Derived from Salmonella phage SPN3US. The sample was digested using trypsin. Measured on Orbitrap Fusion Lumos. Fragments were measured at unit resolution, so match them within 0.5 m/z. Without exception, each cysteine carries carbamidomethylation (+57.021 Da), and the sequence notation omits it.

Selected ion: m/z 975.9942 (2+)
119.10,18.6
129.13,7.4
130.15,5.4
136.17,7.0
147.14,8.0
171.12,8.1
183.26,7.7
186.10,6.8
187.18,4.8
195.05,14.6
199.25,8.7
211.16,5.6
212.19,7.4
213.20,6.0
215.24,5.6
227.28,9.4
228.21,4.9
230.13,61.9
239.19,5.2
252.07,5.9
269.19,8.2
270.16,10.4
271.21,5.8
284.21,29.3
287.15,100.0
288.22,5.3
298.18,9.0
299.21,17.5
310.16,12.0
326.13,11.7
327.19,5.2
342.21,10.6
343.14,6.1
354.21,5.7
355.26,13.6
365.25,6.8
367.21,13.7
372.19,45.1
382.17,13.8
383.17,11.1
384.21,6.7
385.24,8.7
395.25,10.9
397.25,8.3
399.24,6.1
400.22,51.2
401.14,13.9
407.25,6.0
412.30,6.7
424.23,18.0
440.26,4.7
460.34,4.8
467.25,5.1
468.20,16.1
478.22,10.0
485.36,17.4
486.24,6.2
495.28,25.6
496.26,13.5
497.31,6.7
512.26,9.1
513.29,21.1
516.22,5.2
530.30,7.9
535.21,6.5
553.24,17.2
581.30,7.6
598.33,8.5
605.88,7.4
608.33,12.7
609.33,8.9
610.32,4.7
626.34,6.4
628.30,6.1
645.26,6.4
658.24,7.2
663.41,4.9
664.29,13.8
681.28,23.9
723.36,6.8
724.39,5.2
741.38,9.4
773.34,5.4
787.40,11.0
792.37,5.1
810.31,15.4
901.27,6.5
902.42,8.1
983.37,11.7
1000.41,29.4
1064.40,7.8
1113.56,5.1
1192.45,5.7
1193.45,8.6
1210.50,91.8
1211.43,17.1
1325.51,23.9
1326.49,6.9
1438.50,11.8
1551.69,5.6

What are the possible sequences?
TQGLLLDPIW(kyn)EQENYK
Reliability: strong
Next best: none

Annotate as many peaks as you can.
147.14	y1
310.16	y2
424.23	y3
553.24	y4
681.28	y5
810.31	y6
1000.41	y7
1210.50	y9
605.88	y9^2+
1325.51	y10
1551.69	y12
230.13	b2
287.15	b3
400.22	b4
513.29	b5
626.34	b6
741.38	b7
129.13	y1-H2O
407.25	y3-NH3
535.21	y4-H2O
664.29	y5-NH3
792.37	y6-H2O
983.37	y7-NH3
1192.45	y9-H2O
1193.45	y9-NH3
212.19	b2-H2O
269.19	b3-H2O
270.16	b3-NH3
382.17	b4-H2O
495.28	b5-H2O
608.33	b6-H2O
723.36	b7-H2O
372.19	a4
485.36	a5
598.33	a6
136.17	imm. Y
401.14	b4 13C
1211.43	y9 13C
1326.49	y10 13C

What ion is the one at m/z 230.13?
The peak at m/z 230.13 belongs to b2, i.e. the first 2 residues (TQ), charge 1+.

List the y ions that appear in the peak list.
y1, y2, y3, y4, y5, y6, y7, y9, y10 and y12.

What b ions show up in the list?
b2, b3, b4, b5, b6 and b7.